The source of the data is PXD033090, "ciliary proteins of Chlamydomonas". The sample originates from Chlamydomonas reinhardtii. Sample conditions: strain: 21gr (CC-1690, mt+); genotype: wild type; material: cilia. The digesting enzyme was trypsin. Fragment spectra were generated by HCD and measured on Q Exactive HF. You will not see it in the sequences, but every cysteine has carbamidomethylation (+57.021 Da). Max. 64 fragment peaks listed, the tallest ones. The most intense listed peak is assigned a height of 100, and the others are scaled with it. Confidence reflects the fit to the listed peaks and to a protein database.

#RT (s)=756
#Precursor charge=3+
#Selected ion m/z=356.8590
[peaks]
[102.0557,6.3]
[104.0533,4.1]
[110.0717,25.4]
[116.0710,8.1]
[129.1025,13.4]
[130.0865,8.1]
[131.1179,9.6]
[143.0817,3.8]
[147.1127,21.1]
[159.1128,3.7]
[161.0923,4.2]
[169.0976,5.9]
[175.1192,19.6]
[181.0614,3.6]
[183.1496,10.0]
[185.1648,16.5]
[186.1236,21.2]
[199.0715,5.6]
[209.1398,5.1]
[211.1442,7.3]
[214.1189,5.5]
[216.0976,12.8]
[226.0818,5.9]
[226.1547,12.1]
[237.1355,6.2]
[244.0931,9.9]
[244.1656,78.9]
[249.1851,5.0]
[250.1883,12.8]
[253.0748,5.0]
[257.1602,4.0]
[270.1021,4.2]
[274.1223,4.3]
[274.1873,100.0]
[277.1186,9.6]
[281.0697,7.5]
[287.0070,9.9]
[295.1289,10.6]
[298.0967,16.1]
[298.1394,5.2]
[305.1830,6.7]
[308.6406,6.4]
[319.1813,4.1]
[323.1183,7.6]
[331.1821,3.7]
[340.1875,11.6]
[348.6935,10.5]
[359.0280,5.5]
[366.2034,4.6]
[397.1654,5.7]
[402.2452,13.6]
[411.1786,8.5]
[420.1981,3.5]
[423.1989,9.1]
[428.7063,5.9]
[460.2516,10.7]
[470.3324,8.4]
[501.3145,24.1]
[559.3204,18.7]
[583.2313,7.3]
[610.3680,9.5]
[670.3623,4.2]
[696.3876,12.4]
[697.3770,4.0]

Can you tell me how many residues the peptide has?
Length: 9 residues.

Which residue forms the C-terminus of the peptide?
R, arginine.

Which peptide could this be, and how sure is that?
VLCHVADVR
P(correct): 99%

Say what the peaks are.
110.0717: immonium H
175.1192: y1
185.1648: a2
257.1602: y2-NH3
274.1873: y2
348.6935: y6++
397.1654: internal CHV
411.1786: internal LCH
420.1981: y7-NH3++
423.1989: internal HVAD
428.7063: y7++
460.2516: y4
559.3204: y5

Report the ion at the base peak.
m/z 274.1873: y2, the last 2 residues (VR), charge 1+.

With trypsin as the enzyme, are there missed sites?
It has none.